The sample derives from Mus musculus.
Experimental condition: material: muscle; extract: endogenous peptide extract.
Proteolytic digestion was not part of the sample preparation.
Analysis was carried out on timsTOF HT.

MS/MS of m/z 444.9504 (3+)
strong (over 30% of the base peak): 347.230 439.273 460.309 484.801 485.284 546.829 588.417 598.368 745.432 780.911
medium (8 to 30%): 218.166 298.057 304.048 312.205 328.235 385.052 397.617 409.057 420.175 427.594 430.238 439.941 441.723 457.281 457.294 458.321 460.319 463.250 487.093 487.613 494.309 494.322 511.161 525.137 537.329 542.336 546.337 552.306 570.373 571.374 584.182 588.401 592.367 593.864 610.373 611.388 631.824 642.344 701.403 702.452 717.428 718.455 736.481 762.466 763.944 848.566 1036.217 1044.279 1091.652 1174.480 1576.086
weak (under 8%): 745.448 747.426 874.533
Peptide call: TRLNLFKLSKL (prob. 99%)
Mods: none; Mass error: +0.3 ppm; Bonds covered: 6 of 10; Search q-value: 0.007; Protein: Kelch-like protein 41 (Klhl41, A2AUC9); Species: Mus musculus
Interpreted peaks: y3 (347.230), prec-NH3+++ (439.273), y4 (460.309), b8-H2O++ (484.801), b4 (485.284), b9++ (537.329), a5 (570.373), y5-NH3 (571.374), y5 (588.401), b10-H2O++ (592.367), b5 (598.368), y6-NH3 (718.455), b6 (745.432), y7 (848.566)